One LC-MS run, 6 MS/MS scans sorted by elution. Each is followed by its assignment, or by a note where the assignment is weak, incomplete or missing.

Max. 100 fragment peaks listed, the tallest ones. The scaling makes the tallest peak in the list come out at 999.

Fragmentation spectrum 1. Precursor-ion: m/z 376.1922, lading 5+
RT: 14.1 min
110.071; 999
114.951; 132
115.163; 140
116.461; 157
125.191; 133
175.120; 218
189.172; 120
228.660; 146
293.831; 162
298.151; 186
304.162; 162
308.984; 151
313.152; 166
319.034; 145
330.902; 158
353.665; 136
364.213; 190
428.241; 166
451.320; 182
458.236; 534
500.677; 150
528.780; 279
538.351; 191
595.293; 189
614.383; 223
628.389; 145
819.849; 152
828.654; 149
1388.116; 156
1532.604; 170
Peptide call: [TMTpro]-RHEQSGGPEHGPER
Conf.: almost certain, 99%
Fragment matches: 175.120 (y1) | 304.162 (y2) | 458.236 (y4) | 595.293 (y5) | 298.151 (y5 2+) | 364.213 (b3 2+) | 428.241 (b4 2+) | 528.780 (b7 2+) | 353.665 (y6-H2O 2+) | 110.071 (immonium H)

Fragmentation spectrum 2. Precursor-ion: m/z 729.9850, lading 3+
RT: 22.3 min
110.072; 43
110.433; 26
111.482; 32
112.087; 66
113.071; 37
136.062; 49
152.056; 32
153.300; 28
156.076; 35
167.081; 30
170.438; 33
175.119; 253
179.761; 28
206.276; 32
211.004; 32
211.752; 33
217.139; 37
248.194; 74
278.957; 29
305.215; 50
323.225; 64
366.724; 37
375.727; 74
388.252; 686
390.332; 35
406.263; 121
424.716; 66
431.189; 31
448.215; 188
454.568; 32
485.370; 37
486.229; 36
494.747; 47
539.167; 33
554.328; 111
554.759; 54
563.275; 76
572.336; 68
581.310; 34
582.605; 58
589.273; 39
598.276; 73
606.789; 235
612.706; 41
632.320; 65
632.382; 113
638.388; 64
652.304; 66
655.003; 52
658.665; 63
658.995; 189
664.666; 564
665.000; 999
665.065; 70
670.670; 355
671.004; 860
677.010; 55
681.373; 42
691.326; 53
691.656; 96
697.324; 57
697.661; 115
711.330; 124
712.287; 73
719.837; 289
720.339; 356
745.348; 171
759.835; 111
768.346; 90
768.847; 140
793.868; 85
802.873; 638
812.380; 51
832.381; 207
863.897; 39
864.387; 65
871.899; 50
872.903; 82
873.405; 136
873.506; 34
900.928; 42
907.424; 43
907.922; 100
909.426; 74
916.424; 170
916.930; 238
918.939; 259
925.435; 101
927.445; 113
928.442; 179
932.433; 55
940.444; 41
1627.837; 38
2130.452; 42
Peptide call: [TMTpro]-T[Phospho]PS[Phospho]PESHRSPAEGSER
Conf.: almost certain, 98%
Fragment matches: 175.119 (y1) | 448.215 (y4) | 745.348 (y7) | 832.381 (y8) | 494.747 (y9 2+) | 563.275 (y10 2+) | 606.789 (y11 2+) | 719.837 (y13 2+) | 486.229 (b1) | 431.189 (y4-NH3) | 554.759 (y10-NH3 2+) | 598.276 (y11-NH3 2+) | 711.330 (y13-NH3 2+) | 802.873 (y15-H3PO4 2+) | 652.304 (b3-H3PO4) | 697.324 (p-H3PO4 3+) | 110.072 (immonium H) | 112.087 (immonium R-NH3) | 305.215 (cleaved tag) | 697.661 (p-H3PO4 3+ isotope) | 720.339 (y13 2+ isotope)

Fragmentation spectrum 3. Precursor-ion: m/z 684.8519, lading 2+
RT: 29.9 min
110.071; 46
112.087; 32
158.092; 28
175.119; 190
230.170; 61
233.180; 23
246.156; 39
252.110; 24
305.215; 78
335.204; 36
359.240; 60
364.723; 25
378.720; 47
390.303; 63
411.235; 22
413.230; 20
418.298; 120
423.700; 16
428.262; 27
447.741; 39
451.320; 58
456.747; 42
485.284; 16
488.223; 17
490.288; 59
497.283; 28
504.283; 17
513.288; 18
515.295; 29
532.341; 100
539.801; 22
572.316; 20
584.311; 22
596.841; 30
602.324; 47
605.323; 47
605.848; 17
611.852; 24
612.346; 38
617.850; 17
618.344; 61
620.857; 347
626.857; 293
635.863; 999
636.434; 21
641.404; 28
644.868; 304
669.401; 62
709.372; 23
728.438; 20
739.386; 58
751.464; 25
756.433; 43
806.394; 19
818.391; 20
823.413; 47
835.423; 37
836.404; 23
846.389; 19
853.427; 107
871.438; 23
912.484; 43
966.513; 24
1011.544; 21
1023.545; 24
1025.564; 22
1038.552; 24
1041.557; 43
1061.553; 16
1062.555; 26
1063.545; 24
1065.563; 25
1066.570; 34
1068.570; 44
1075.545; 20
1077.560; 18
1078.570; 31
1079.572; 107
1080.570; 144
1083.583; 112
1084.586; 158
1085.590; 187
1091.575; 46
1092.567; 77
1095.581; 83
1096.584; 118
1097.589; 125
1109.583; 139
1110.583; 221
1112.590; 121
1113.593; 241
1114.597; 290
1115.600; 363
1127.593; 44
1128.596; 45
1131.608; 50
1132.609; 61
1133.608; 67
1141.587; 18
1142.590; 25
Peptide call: [TMTpro]-INHSSS[Phospho]LAR
Conf.: more likely than not, 75%
Alternatives: [TMTpro]-INHSS[Phospho]SLAR (less likely, 25%)
Positional isomers that this scan does not fully resolve.
Fragment matches, assuming the first: 175.119 (y1) | 246.156 (y2) | 359.240 (y3) | 418.298 (b1) | 532.341 (b2) | 669.401 (b3) | 756.433 (b4) | 378.720 (b4 2+) | 158.092 (y1-NH3) | 428.262 (y4-H3PO4) | 515.295 (y5-H3PO4) | 602.324 (y6-H3PO4) | 739.386 (y7-H3PO4) | 853.427 (y8-H3PO4) | 413.230 (b5-H2O 2+) | 912.484 (b6-H3PO4) | 456.747 (b6-H3PO4 2+) | 1025.564 (b7-H3PO4) | 513.288 (b7-H3PO4 2+) | 390.303 (a1) | 641.404 (a3) | 728.438 (a4) | 635.863 (p-H3PO4 2+) | 110.071 (immonium H) | 112.087 (immonium R-NH3) | 305.215 (cleaved tag)

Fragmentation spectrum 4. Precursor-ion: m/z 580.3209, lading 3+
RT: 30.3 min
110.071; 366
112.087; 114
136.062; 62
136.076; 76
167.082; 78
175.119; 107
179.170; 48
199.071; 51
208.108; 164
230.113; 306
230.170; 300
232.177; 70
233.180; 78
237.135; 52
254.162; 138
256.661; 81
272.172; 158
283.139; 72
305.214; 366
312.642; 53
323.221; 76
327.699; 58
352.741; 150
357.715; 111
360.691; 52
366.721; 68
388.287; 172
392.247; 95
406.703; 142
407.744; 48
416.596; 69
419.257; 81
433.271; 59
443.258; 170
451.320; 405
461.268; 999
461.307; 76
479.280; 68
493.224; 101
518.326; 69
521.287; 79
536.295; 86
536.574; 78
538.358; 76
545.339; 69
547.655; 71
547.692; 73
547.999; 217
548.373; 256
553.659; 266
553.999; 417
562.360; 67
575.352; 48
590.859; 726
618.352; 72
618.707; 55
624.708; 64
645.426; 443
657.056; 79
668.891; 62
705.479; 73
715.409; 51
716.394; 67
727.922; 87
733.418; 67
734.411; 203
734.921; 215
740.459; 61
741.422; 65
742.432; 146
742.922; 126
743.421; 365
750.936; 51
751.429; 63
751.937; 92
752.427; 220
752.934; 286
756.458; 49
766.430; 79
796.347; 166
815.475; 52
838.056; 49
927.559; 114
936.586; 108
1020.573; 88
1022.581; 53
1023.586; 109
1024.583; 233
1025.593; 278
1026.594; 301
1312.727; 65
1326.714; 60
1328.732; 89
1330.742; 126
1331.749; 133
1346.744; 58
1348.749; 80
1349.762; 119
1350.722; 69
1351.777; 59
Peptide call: [TMTpro]-SS[Phospho]PRPGQPPK[TMTpro]
Conf.: almost certain, 99%
Fragment matches: 451.320 (y1) | 548.373 (y2) | 645.426 (y3) | 927.559 (y6) | 590.859 (y8 2+) | 392.247 (b1) | 406.703 (b4 2+) | 756.458 (y4-NH3) | 461.268 (b2-H3PO4) | 357.715 (b4-H3PO4 2+) | 283.139 (internal-PGQ) | 536.295 (internal-PRPGQ) | 112.087 (immonium R-NH3) | 305.214 (cleaved tag)

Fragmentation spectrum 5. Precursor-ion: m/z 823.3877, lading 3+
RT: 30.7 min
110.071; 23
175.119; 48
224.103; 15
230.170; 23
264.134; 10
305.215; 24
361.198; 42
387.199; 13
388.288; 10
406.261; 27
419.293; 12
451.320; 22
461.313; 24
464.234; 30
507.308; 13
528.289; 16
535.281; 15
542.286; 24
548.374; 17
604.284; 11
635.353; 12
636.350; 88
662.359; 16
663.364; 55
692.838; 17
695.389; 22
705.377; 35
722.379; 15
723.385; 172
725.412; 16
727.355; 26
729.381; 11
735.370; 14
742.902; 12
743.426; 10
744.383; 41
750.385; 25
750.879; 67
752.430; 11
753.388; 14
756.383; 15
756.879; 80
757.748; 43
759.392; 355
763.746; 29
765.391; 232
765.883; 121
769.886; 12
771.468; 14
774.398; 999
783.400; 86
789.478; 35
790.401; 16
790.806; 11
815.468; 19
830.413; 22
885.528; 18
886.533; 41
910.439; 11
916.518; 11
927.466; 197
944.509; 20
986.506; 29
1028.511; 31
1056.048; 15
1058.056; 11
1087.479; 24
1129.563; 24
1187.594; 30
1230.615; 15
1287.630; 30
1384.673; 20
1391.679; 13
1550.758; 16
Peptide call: [TMTpro]-TTESPPS[Phospho]PGTTTPGHTTATSR
Conf.: highly likely, 90%
Fragment matches: 175.119 (y1) | 535.281 (y5) | 387.199 (y7 2+) | 830.413 (y8) | 927.466 (y9) | 464.234 (y9 2+) | 1028.511 (y10) | 1129.563 (y11) | 1230.615 (y12) | 1287.630 (y13) | 1384.673 (y14) | 692.838 (y14 2+) | 406.261 (b1) | 507.308 (b2) | 636.350 (b3) | 723.385 (b4) | 910.439 (y9-NH3) | 727.355 (y15-H3PO4 2+) | 1550.758 (y16-H3PO4) | 705.377 (b4-H2O) | 986.506 (b7-H3PO4) | 695.389 (a4) | 110.071 (immonium H) | 305.215 (cleaved tag)

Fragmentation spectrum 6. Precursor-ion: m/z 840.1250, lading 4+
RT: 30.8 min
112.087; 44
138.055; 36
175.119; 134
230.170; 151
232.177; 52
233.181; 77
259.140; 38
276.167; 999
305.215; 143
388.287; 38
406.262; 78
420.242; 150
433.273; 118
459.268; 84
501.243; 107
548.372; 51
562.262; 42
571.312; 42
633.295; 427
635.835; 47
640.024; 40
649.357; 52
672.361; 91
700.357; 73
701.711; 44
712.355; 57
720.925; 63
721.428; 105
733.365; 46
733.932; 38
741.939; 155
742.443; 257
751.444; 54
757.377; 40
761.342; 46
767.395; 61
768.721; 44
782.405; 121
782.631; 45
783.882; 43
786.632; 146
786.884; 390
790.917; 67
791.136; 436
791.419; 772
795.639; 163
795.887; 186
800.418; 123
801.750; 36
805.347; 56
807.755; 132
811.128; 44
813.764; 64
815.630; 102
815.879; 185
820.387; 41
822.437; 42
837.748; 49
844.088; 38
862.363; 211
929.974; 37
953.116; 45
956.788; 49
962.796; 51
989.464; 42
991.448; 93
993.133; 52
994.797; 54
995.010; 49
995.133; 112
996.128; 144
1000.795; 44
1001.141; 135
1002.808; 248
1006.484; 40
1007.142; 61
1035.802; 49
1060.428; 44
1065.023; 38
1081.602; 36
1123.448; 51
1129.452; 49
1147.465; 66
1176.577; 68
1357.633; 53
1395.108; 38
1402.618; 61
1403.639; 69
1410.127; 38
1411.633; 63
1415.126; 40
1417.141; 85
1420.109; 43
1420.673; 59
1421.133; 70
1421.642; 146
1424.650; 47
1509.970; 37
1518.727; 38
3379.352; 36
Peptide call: [TMTpro]-DC[Carbamidomethyl]K[TMTpro]EEENK[TMTpro]S[Phospho]SS[Phospho]EGGDAGNDTR
Conf.: more likely than not, 75%
Alternatives: [TMTpro]-DC[Carbamidomethyl]K[TMTpro]EEENK[TMTpro]S[Phospho]S[Phospho]SEGGDAGNDTR (less likely, 20%); [TMTpro]-DC[Carbamidomethyl]K[TMTpro]EEENK[TMTpro]SS[Phospho]S[Phospho]EGGDAGNDTR (less likely, 5%)
Positional isomers that this scan does not fully resolve.
Fragment matches, assuming the first: 175.119 (y1) | 276.167 (y2) | 562.262 (y5) | 633.295 (y6) | 805.347 (y8) | 862.363 (y9) | 420.242 (b1) | 571.312 (b4 2+) | 635.835 (b5 2+) | 700.357 (b6 2+) | 757.377 (b7 2+) | 649.357 (b8 3+) | 259.140 (y2-NH3) | 1060.428 (y11-H3PO4) | 1147.465 (y12-H3PO4) | 815.630 (p-H3PO4 4+) | 112.087 (immonium R-NH3) | 305.215 (cleaved tag) | 815.879 (p-H3PO4 4+ isotope)

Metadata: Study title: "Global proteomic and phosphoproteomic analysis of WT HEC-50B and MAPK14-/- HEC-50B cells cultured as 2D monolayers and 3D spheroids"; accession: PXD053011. The analysed material came from Homo sapiens. Experimental condition: strain: HEC-50B; material: cells; time: 12 days culture; extract: phosphopeptides (Fe-NTA enrichment); mixed conditions: wild type and MAPK14 knockout, 2D monolayer and 3D spheroid; fraction: 4. Proteolytic enzyme: trypsin. Instrument = Orbitrap Exploris 480; fragmentation = HCD.